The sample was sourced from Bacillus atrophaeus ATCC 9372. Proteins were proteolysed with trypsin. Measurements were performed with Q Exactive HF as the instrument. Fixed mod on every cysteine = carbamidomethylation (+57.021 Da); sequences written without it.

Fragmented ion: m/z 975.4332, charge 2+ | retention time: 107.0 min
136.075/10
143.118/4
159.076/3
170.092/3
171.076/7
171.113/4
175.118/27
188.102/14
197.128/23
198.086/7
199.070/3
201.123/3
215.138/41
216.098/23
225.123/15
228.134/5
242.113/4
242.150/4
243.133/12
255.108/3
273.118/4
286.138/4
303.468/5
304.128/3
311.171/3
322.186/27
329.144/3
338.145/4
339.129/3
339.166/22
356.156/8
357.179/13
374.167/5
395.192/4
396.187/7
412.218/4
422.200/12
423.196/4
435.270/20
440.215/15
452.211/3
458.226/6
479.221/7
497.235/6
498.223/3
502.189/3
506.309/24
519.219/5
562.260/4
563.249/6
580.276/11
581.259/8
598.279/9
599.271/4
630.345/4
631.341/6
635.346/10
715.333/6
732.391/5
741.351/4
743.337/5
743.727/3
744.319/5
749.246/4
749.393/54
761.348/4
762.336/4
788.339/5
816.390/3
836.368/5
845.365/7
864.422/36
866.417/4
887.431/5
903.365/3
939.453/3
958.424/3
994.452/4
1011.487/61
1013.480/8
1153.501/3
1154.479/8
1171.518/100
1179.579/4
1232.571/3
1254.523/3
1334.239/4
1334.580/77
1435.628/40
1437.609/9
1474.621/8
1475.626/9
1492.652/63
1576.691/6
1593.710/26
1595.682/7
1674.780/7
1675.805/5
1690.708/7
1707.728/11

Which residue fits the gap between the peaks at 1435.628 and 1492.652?
Spacing 57.024 -> glycine (G), residue mass 57.021.

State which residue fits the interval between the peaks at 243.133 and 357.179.
Observed difference: 114.046. Matching residue: asparagine (N). Residue mass: 114.043.

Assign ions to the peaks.
175.12 -> y1 +R; 322.19 -> y2 +F; 435.27 -> y3 +L; 506.31 -> y4 +A; 635.35 -> y5 +E; 749.39 -> y6 +N; 864.42 -> y7 +D; 1011.49 -> y8 +F; 1171.52 -> y9 +C; 1334.58 -> y10 +Y; 1435.63 -> y11 +T; 1492.65 -> y12 +G; 1593.71 -> y13 +T; 1707.73 -> y14 +N; 243.13 -> b2 +EI; 357.18 -> b3 +N; 458.23 -> b4 +T; 994.45 -> y8-NH3; 1153.50 -> y9-H2O; 1154.48 -> y9-NH3; 1474.62 -> y12-H2O; 1475.63 -> y12-NH3; 1576.69 -> y13-NH3; 788.34 -> y13-H2O++; 1690.71 -> y14-NH3; 845.37 -> y14-H2O++; 225.12 -> b2-H2O; 339.17 -> b3-H2O; 440.22 -> b4-H2O; 497.24 -> b5-H2O; 498.22 -> b5-NH3; 598.28 -> b6-H2O; 599.27 -> b6-NH3; 761.35 -> b7-H2O; 762.34 -> b7-NH3; 215.14 -> a2; 159.08 -> int. TG; 188.10 -> int. NT-CO; 198.09 -> int. NT-H2O; 216.10 -> int. NT; 228.13 -> int. IN; 255.11 -> int. NTG-H2O; 273.12 -> int. NTG; 374.17 -> int. NTGT; 136.08 -> Imm-Y

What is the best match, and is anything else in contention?
  EINTGTYCFDNEALFR, probability 0.90

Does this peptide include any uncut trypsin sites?
No.

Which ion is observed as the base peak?
Assignment for m/z 1171.518: y9, i.e. the last 9 residues (CFDNEALFR), charge 1+.

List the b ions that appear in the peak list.
b2, b3 and b4.

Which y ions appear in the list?
y1, y2, y3, y4, y5, y6, y7, y8, y9, y10, y11, y12, y13 and y14.